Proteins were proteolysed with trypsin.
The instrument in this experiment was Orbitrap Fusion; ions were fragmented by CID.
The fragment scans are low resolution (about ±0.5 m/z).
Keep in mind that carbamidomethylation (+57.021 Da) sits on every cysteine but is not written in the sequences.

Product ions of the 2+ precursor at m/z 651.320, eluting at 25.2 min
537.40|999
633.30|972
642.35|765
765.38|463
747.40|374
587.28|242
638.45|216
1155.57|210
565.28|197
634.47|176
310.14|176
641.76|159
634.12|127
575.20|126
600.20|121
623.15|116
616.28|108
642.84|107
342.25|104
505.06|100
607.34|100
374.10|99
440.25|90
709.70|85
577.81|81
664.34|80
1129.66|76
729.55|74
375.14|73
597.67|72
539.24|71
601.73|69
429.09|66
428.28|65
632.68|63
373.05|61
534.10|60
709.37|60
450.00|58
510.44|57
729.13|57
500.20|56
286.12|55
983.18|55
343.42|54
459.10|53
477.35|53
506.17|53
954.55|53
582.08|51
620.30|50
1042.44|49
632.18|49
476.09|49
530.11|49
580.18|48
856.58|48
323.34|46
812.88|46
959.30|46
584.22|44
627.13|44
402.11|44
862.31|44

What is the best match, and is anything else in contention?
ATSDAM[Oxidation]ATPPPVK (prob. 99%)

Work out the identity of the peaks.
| m/z | ion |
|---|---|
| 428.28 | b5-H2O |
| 440.25 | y4 |
| 537.40 | y5 |
| 565.28 | a6 or y11^2 |
| 575.20 | b6-H2O |
| 638.45 | y6 |
| 642.35 | prec-H2O^2 |
| 664.34 | b7 |
| 747.40 | b8-H2O |
| 765.38 | b8 |
| 856.58 | y8 |
| 862.31 | b9 |
| 1129.66 | y11 |
| 1155.57 | b12 |

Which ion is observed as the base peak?
m/z 537.40 is y5: the last 5 residues (PPPVK), charge 1+.